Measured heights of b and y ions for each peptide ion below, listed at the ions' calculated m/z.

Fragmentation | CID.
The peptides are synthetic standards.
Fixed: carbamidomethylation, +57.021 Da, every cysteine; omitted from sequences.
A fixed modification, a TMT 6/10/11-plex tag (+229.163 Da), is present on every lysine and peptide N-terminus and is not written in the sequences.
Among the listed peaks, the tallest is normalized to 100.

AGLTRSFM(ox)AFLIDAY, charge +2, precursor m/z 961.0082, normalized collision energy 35
- <peak mz="471.313" i="1.2"/> "b3"
- <peak mz="555.302" i="1.2"/> "b8++"
- <peak mz="590.821" i="3.5"/> "b9++"
- <peak mz="664.355" i="21.2"/> "b10++"
- <peak mz="675.332" i="3.5"/> "y11++"
- <peak mz="720.897" i="48.2"/> "b11++"
- <peak mz="728.462" i="2.4"/> "b5"
- <peak mz="777.439" i="40.0"/> "b12++"
- <peak mz="815.494" i="1.2"/> "b6"
- <peak mz="834.953" i="100.0"/> "b13++"
- <peak mz="870.471" i="60.0"/> "b14++"
- <peak mz="1109.598" i="2.4"/> "b8"
- <peak mz="1180.635" i="2.4"/> "b9"
- <peak mz="1327.703" i="4.7"/> "b10"
- <peak mz="1440.787" i="4.7"/> "b11"
- <peak mz="1553.871" i="1.2"/> "b12"
- <peak mz="1620.809" i="1.2"/> "y14"

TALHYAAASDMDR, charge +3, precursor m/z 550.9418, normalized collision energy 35
- <peak mz="175.119" i="13.3"/> "y1"
- <peak mz="290.146" i="1.0"/> "y2"
- <peak mz="326.703" i="74.5"/> "b4++"
- <peak mz="331.218" i="3.1"/> "b1"
- <peak mz="347.645" i="4.1"/> "y6++"
- <peak mz="383.163" i="2.0"/> "y7++"
- <peak mz="402.255" i="8.2"/> "b2"
- <peak mz="408.234" i="72.5"/> "b5++"
- <peak mz="418.682" i="2.0"/> "y8++"
- <peak mz="421.186" i="19.4"/> "y3"
- <peak mz="443.753" i="100.0"/> "b6++"
- <peak mz="479.271" i="72.5"/> "b7++"
- <peak mz="500.214" i="12.2"/> "y9++"
- <peak mz="514.790" i="39.8"/> "b8++"
- <peak mz="515.339" i="68.4"/> "b3"
- <peak mz="536.213" i="43.9"/> "y4"
- <peak mz="558.306" i="3.1"/> "b9++"
- <peak mz="568.743" i="9.2"/> "y10++"
- <peak mz="615.819" i="20.4"/> "b10++"
- <peak mz="623.245" i="32.6"/> "y5"
- <peak mz="625.285" i="4.1"/> "y11++"
- <peak mz="652.398" i="39.8"/> "b4"
- <peak mz="660.804" i="5.1"/> "y12++"
- <peak mz="681.340" i="43.9"/> "b11++"
- <peak mz="694.282" i="37.7"/> "y6"
- <peak mz="738.853" i="44.9"/> "b12++"
- <peak mz="765.320" i="60.2"/> "y7"
- <peak mz="815.461" i="3.1"/> "b5"
- <peak mz="836.357" i="57.1"/> "y8"
- <peak mz="886.498" i="1.0"/> "b6"
- <peak mz="999.420" i="22.4"/> "y9"

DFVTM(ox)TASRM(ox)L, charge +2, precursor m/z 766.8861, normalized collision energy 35
- <peak mz="345.197" i="100.0"/> "b1"
- <peak mz="627.821" i="100.0"/> "b9++"
- <peak mz="701.339" i="100.0"/> "b10++"
- <peak mz="1188.575" i="100.0"/> "y10"

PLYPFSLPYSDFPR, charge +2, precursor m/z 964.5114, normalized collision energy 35
- <peak mz="419.240" i="23.0"/> "y3"
- <peak mz="440.307" i="30.0"/> "b2"
- <peak mz="441.211" i="5.0"/> "y7++"
- <peak mz="603.370" i="47.0"/> "b3"
- <peak mz="614.803" i="4.0"/> "y10++"
- <peak mz="621.299" i="1.0"/> "y5"
- <peak mz="663.330" i="1.0"/> "y11++"
- <peak mz="700.423" i="2.0"/> "b4"
- <peak mz="744.862" i="2.0"/> "y12++"
- <peak mz="784.362" i="2.0"/> "y6"
- <peak mz="801.404" i="2.0"/> "y13++"
- <peak mz="847.492" i="7.0"/> "b5"
- <peak mz="881.415" i="23.0"/> "y7"
- <peak mz="934.524" i="17.0"/> "b6"
- <peak mz="994.499" i="6.0"/> "y8"
- <peak mz="1047.608" i="17.0"/> "b7"
- <peak mz="1081.531" i="5.0"/> "y9"
- <peak mz="1144.660" i="1.0"/> "b8"
- <peak mz="1228.600" i="4.0"/> "y10"
- <peak mz="1307.724" i="5.0"/> "b9"
- <peak mz="1325.652" i="100.0"/> "y11"
- <peak mz="1394.756" i="1.0"/> "b10"
- <peak mz="1488.716" i="15.0"/> "y12"
- <peak mz="1509.783" i="26.0"/> "b11"
- <peak mz="1601.800" i="3.0"/> "y13"
- <peak mz="1656.851" i="3.0"/> "b12"
- <peak mz="1753.904" i="4.0"/> "b13"

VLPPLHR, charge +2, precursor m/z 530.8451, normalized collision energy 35
- <peak mz="175.119" i="28.0"/> "y1"
- <peak mz="312.178" i="3.0"/> "y2"
- <peak mz="329.239" i="63.0"/> "b1"
- <peak mz="425.262" i="2.0"/> "y3"
- <peak mz="442.323" i="87.0"/> "b2"
- <peak mz="443.789" i="31.0"/> "b6++"
- <peak mz="522.315" i="50.0"/> "y4"
- <peak mz="539.375" i="5.0"/> "b3"
- <peak mz="619.367" i="100.0"/> "y5"
- <peak mz="636.428" i="1.0"/> "b4"
- <peak mz="732.452" i="72.0"/> "y6"
- <peak mz="749.512" i="50.0"/> "b5"
- <peak mz="886.571" i="43.0"/> "b6"

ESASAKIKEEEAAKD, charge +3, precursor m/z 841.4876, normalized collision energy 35
- <peak mz="359.213" i="14.3"/> "b1"
- <peak mz="446.245" i="10.2"/> "b2"
- <peak mz="491.303" i="16.3"/> "y2"
- <peak mz="517.282" i="28.6"/> "b3"
- <peak mz="562.340" i="16.3"/> "y3"
- <peak mz="573.350" i="10.2"/> "b7++"
- <peak mz="604.314" i="14.3"/> "b4"
- <peak mz="633.377" i="44.9"/> "y4"
- <peak mz="675.351" i="8.2"/> "b5"
- <peak mz="689.385" i="20.4"/> "y8++"
- <peak mz="745.927" i="24.5"/> "y9++"
- <peak mz="751.979" i="38.8"/> "b8++"
- <peak mz="762.419" i="32.7"/> "y5"
- <peak mz="816.500" i="61.2"/> "b9++"
- <peak mz="881.022" i="40.8"/> "b10++"
- <peak mz="891.462" i="30.6"/> "y6"
- <peak mz="924.556" i="18.4"/> "y10++"
- <peak mz="945.543" i="100.0"/> "b11++"
- <peak mz="960.074" i="8.2"/> "y11++"
- <peak mz="981.062" i="40.8"/> "b12++"
- <peak mz="1003.590" i="40.8"/> "y12++"
- <peak mz="1016.580" i="40.8"/> "b13++"
- <peak mz="1020.505" i="20.4"/> "y7"
- <peak mz="1032.609" i="18.4"/> "b6"
- <peak mz="1039.109" i="26.5"/> "y13++"
- <peak mz="1082.625" i="69.4"/> "y14++"
- <peak mz="1145.693" i="14.3"/> "b7"
- <peak mz="1377.763" i="12.2"/> "y8"
- <peak mz="1490.847" i="4.1"/> "y9"

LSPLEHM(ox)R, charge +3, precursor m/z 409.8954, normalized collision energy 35
- <peak mz="175.119" i="5.9"/> "y1"
- <peak mz="230.110" i="35.3"/> "y3++"
- <peak mz="294.632" i="5.9"/> "y4++"
- <peak mz="322.154" i="17.7"/> "y2"
- <peak mz="399.700" i="11.8"/> "y6++"
- <peak mz="430.286" i="100.0"/> "b2"
- <peak mz="453.766" i="35.3"/> "b6++"
- <peak mz="459.213" i="70.6"/> "y3"
- <peak mz="527.339" i="11.8"/> "b3"
- <peak mz="588.256" i="58.8"/> "y4"
- <peak mz="640.423" i="47.1"/> "b4"
- <peak mz="701.340" i="5.9"/> "y5"
- <peak mz="769.466" i="23.5"/> "b5"

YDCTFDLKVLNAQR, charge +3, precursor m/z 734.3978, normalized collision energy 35
- <peak mz="374.215" i="2.0"/> "y3"
- <peak mz="393.234" i="4.0"/> "b1"
- <peak mz="488.258" i="4.0"/> "y4"
- <peak mz="508.260" i="25.0"/> "b2"
- <peak mz="529.338" i="5.0"/> "y7++"
- <peak mz="585.880" i="100.0"/> "y8++"
- <peak mz="601.342" i="7.0"/> "y5"
- <peak mz="643.393" i="5.0"/> "y9++"
- <peak mz="668.291" i="1.0"/> "b3"
- <peak mz="700.410" i="6.0"/> "y6"
- <peak mz="716.927" i="4.0"/> "y10++"
- <peak mz="751.392" i="12.0"/> "b8++"
- <peak mz="767.451" i="3.0"/> "y11++"
- <peak mz="769.339" i="3.0"/> "b4"
- <peak mz="800.926" i="20.0"/> "b9++"
- <peak mz="847.466" i="35.0"/> "y12++"
- <peak mz="857.468" i="13.0"/> "b10++"
- <peak mz="904.980" i="13.0"/> "y13++"
- <peak mz="914.489" i="15.0"/> "b11++"
- <peak mz="916.407" i="4.0"/> "b5"
- <peak mz="950.008" i="5.0"/> "b12++"
- <peak mz="1014.037" i="20.0"/> "b13++"
- <peak mz="1031.434" i="50.0"/> "b6"
- <peak mz="1144.518" i="1.0"/> "b7"
- <peak mz="1170.752" i="2.0"/> "y8"

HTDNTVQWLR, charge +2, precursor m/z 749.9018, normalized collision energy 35
- <peak mz="288.203" i="1.0"/> "y2"
- <peak mz="367.229" i="16.0"/> "b1"
- <peak mz="399.701" i="6.0"/> "b5++"
- <peak mz="449.235" i="1.0"/> "b6++"
- <peak mz="468.277" i="4.0"/> "b2"
- <peak mz="474.282" i="6.0"/> "y3"
- <peak mz="513.264" i="10.0"/> "b7++"
- <peak mz="566.791" i="2.0"/> "y9++"
- <peak mz="583.304" i="89.0"/> "b3"
- <peak mz="602.341" i="8.0"/> "y4"
- <peak mz="606.304" i="10.0"/> "b8++"
- <peak mz="662.846" i="6.0"/> "b9++"
- <peak mz="697.347" i="8.0"/> "b4"
- <peak mz="701.409" i="6.0"/> "y5"
- <peak mz="798.394" i="7.0"/> "b5"
- <peak mz="802.457" i="6.0"/> "y6"
- <peak mz="897.463" i="15.0"/> "b6"
- <peak mz="916.500" i="100.0"/> "y7"
- <peak mz="1025.521" i="20.0"/> "b7"
- <peak mz="1031.527" i="16.0"/> "y8"
- <peak mz="1132.575" i="36.0"/> "y9"
- <peak mz="1211.601" i="6.0"/> "b8"
- <peak mz="1324.685" i="13.0"/> "b9"

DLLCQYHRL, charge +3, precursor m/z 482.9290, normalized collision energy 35
- <peak mz="213.135" i="2.6"/> "y3++"
- <peak mz="288.203" i="17.9"/> "y2"
- <peak mz="294.666" i="12.8"/> "y4++"
- <peak mz="345.197" i="16.7"/> "b1"
- <peak mz="358.696" i="3.8"/> "y5++"
- <peak mz="425.262" i="53.9"/> "y3"
- <peak mz="438.711" i="26.9"/> "y6++"
- <peak mz="458.281" i="56.4"/> "b2"
- <peak mz="495.253" i="2.6"/> "y7++"
- <peak mz="551.795" i="11.5"/> "y8++"
- <peak mz="571.365" i="100.0"/> "b3"
- <peak mz="580.292" i="15.4"/> "b7++"
- <peak mz="588.325" i="66.7"/> "y4"
- <peak mz="658.343" i="6.4"/> "b8++"
- <peak mz="716.384" i="35.9"/> "y5"
- <peak mz="731.396" i="16.7"/> "b4"
- <peak mz="859.455" i="24.4"/> "b5"
- <peak mz="876.414" i="9.0"/> "y6"
- <peak mz="1022.518" i="5.1"/> "b6"

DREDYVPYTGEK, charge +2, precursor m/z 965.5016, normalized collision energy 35
- <peak mz="345.197" i="2.0"/> "b1"
- <peak mz="376.276" i="16.0"/> "y1"
- <peak mz="501.298" i="4.0"/> "b2"
- <peak mz="504.253" i="1.0"/> "b6++"
- <peak mz="505.318" i="6.0"/> "y2"
- <peak mz="562.340" i="7.0"/> "y3"
- <peak mz="593.321" i="1.0"/> "y8++"
- <peak mz="630.341" i="5.0"/> "b3"
- <peak mz="663.387" i="15.0"/> "y4"
- <peak mz="713.346" i="4.0"/> "b10++"
- <peak mz="715.356" i="1.0"/> "y10++"
- <peak mz="745.368" i="58.0"/> "b4"
- <peak mz="777.867" i="7.0"/> "b11++"
- <peak mz="793.407" i="65.0"/> "y11++"
- <peak mz="826.451" i="4.0"/> "y5"
- <peak mz="908.431" i="17.0"/> "b5"
- <peak mz="923.504" i="100.0"/> "y6"
- <peak mz="1007.500" i="36.0"/> "b6"
- <peak mz="1022.572" i="14.0"/> "y7"
- <peak mz="1104.552" i="1.0"/> "b7"
- <peak mz="1185.635" i="89.0"/> "y8"
- <peak mz="1267.616" i="8.0"/> "b8"
- <peak mz="1300.662" i="6.0"/> "y9"
- <peak mz="1368.663" i="3.0"/> "b9"
- <peak mz="1425.685" i="2.0"/> "b10"
- <peak mz="1429.705" i="3.0"/> "y10"
- <peak mz="1554.727" i="18.0"/> "b11"
- <peak mz="1585.806" i="4.0"/> "y11"

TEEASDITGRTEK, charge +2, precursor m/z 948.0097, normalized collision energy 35
- <peak mz="331.218" i="4.9"/> "b1"
- <peak mz="376.276" i="18.0"/> "y1"
- <peak mz="460.260" i="18.0"/> "b2"
- <peak mz="505.318" i="1.6"/> "y2"
- <peak mz="517.314" i="8.2"/> "y7++"
- <peak mz="589.303" i="14.8"/> "b3"
- <peak mz="606.366" i="13.1"/> "y3"
- <peak mz="618.343" i="3.3"/> "y9++"
- <peak mz="645.330" i="8.2"/> "b10++"
- <peak mz="653.862" i="27.9"/> "y10++"
- <peak mz="660.340" i="9.8"/> "b4"
- <peak mz="718.383" i="21.3"/> "y11++"
- <peak mz="747.372" i="8.2"/> "b5"
- <peak mz="760.375" i="13.1"/> "b12++"
- <peak mz="782.904" i="3.3"/> "y12++"
- <peak mz="819.489" i="16.4"/> "y5"
- <peak mz="862.399" i="100.0"/> "b6"
- <peak mz="920.536" i="19.7"/> "y6"
- <peak mz="975.483" i="13.1"/> "b7"
- <peak mz="1033.620" i="98.3"/> "y7"
- <peak mz="1076.531" i="4.9"/> "b8"
- <peak mz="1133.552" i="4.9"/> "b9"
- <peak mz="1148.647" i="11.5"/> "y8"
- <peak mz="1235.679" i="22.9"/> "y9"
- <peak mz="1289.653" i="6.6"/> "b10"
- <peak mz="1306.716" i="21.3"/> "y10"
- <peak mz="1390.701" i="3.3"/> "b11"
- <peak mz="1435.759" i="13.1"/> "y11"
- <peak mz="1519.744" i="16.4"/> "b12"
- <peak mz="1564.802" i="11.5"/> "y12"

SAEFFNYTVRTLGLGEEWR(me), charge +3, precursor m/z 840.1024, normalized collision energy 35
- <peak mz="317.202" i="2.0"/> "b1"
- <peak mz="375.214" i="24.0"/> "y2"
- <peak mz="388.239" i="2.0"/> "b2"
- <peak mz="487.259" i="3.0"/> "y8++"
- <peak mz="504.257" i="6.0"/> "y3"
- <peak mz="517.282" i="8.0"/> "b3"
- <peak mz="615.833" i="1.0"/> "y10++"
- <peak mz="633.299" i="1.0"/> "y4"
- <peak mz="664.350" i="8.0"/> "b4"
- <peak mz="665.367" i="7.0"/> "y11++"
- <peak mz="690.321" i="7.0"/> "y5"
- <peak mz="715.891" i="2.0"/> "y12++"
- <peak mz="722.875" i="10.0"/> "b10++"
- <peak mz="773.399" i="7.0"/> "b11++"
- <peak mz="797.423" i="6.0"/> "y13++"
- <peak mz="803.405" i="7.0"/> "y6"
- <peak mz="811.419" i="9.0"/> "b5"
- <peak mz="829.941" i="5.0"/> "b12++"
- <peak mz="854.444" i="2.0"/> "y14++"
- <peak mz="858.451" i="8.0"/> "b13++"
- <peak mz="860.426" i="10.0"/> "y7"
- <peak mz="914.993" i="10.0"/> "b14++"
- <peak mz="925.462" i="8.0"/> "b6"
- <peak mz="927.979" i="4.0"/> "y15++"
- <peak mz="943.504" i="9.0"/> "b15++"
- <peak mz="973.510" i="6.0"/> "y8"
- <peak mz="1001.513" i="14.0"/> "y16++"
- <peak mz="1008.025" i="35.0"/> "b16++"
- <peak mz="1066.034" i="3.0"/> "y17++"
- <peak mz="1072.547" i="100.0"/> "b17++"
- <peak mz="1074.558" i="11.0"/> "y9"
- <peak mz="1088.525" i="6.0"/> "b7"
- <peak mz="1101.553" i="8.0"/> "y18++"
- <peak mz="1165.586" i="16.0"/> "b18++"
- <peak mz="1189.573" i="4.0"/> "b8"
- <peak mz="1288.641" i="3.0"/> "b9"

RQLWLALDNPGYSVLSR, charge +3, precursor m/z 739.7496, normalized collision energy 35
- <peak mz="314.211" i="1.0"/> "b3++"
- <peak mz="375.235" i="2.0"/> "y3"
- <peak mz="407.250" i="4.0"/> "b4++"
- <peak mz="439.740" i="8.0"/> "y8++"
- <peak mz="463.792" i="11.0"/> "b5++"
- <peak mz="474.303" i="3.0"/> "y4"
- <peak mz="496.762" i="2.0"/> "y9++"
- <peak mz="499.311" i="19.0"/> "b6++"
- <peak mz="555.853" i="11.0"/> "b7++"
- <peak mz="561.336" i="8.0"/> "y5"
- <peak mz="610.817" i="1.0"/> "y11++"
- <peak mz="613.366" i="100.0"/> "b8++"
- <peak mz="627.414" i="2.0"/> "b3"
- <peak mz="646.336" i="2.0"/> "y12++"
- <peak mz="670.388" i="42.0"/> "b9++"
- <peak mz="702.878" i="1.0"/> "y13++"
- <peak mz="718.914" i="10.0"/> "b10++"
- <peak mz="724.399" i="14.0"/> "y6"
- <peak mz="747.425" i="3.0"/> "b11++"
- <peak mz="781.420" i="9.0"/> "y7"
- <peak mz="813.493" i="3.0"/> "b4"
- <peak mz="828.957" i="5.0"/> "b12++"
- <peak mz="872.473" i="4.0"/> "b13++"
- <peak mz="878.473" i="34.0"/> "y8"
- <peak mz="922.007" i="3.0"/> "b14++"
- <peak mz="926.577" i="2.0"/> "b5"
- <peak mz="978.549" i="2.0"/> "b15++"
- <peak mz="992.516" i="29.0"/> "y9"
- <peak mz="997.614" i="4.0"/> "b6"
- <peak mz="1022.065" i="4.0"/> "b16++"
- <peak mz="1107.543" i="8.0"/> "y10"
- <peak mz="1110.698" i="2.0"/> "b7"
- <peak mz="1220.627" i="3.0"/> "y11"
- <peak mz="1225.725" i="4.0"/> "b8"
- <peak mz="1291.664" i="2.0"/> "y12"
- <peak mz="1339.768" i="4.0"/> "b9"